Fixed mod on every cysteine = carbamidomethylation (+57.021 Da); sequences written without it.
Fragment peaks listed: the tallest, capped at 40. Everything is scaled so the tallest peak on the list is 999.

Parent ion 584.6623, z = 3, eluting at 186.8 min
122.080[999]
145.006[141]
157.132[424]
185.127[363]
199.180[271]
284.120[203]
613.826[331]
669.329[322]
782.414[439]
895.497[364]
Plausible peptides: {"LALLDPAYLLEVEHR": "highly likely, 90%"}
Mods: none; Theoretical neutral mass: 1750.9618 Da; Intensity explained: 58%; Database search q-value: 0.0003; Measured neutral mass: 1750.965 Da
Peak assignments: 157.132 = a2, 185.127 = b2, 613.826 = y10(2+), 669.329 = y5, 782.414 = y6, 895.497 = y7

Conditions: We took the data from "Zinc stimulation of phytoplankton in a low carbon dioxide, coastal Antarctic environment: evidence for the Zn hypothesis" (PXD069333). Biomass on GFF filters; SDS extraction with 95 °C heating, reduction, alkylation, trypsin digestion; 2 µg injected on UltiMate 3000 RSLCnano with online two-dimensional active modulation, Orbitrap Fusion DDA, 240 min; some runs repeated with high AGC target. Recorded for this sample: organism: marine phytoplankton community (marine metagenome); material: seawater particulate biomass on GFF filter; setting: coastal Antarctic surface ocean, shipboard incubation. The enzyme used for digestion was trypsin. Measurements were performed with Orbitrap Fusion as the instrument.